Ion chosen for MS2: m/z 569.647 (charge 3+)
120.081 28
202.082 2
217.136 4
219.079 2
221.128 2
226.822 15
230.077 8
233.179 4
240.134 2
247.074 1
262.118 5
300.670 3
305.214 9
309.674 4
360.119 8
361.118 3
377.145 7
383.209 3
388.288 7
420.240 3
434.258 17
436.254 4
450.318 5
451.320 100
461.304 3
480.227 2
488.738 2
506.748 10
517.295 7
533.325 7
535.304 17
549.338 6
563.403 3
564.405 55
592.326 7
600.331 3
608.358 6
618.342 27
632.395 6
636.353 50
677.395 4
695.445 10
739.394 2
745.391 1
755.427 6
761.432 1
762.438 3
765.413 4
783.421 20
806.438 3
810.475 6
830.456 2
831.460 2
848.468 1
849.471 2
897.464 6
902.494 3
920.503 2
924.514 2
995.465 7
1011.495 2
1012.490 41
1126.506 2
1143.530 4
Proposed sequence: [TMTpro]-Q[Deamidated]TTFNDMIK[TMTpro]
ID confidence: 99%
Modified residues: a TMTpro tag on the N-terminus, deamidation on Q1 and a TMTpro tag on K9
Bond coverage: 8 of 8
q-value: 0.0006
Precursor neutral mass: 1705.919 Da
Annotation: [(451.320, "y1"), (564.405, "y2"), (695.445, "y3"), (810.475, "y4"), (924.514, "y5"), (434.258, "b1"), (535.304, "b2"), (636.353, "b3"), (783.421, "b4"), (897.464, "b5"), (1012.490, "b6"), (1143.530, "b7"), (517.295, "b2-H2O"), (618.342, "b3-H2O"), (765.413, "b4-H2O"), (995.465, "b6-NH3"), (1126.506, "b7-NH3"), (608.358, "a3"), (755.427, "a4"), (202.082, "int. ND-CO"), (219.079, "int. DM-CO"), (230.077, "int. ND"), (247.074, "int. DM"), (262.118, "int. FN"), (361.118, "int. NDM"), (377.145, "int. FND"), (120.081, "immonium F"), (305.214, "whole tag")]

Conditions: Digestion: trypsin. For these measurements the instrument was Orbitrap Fusion Lumos.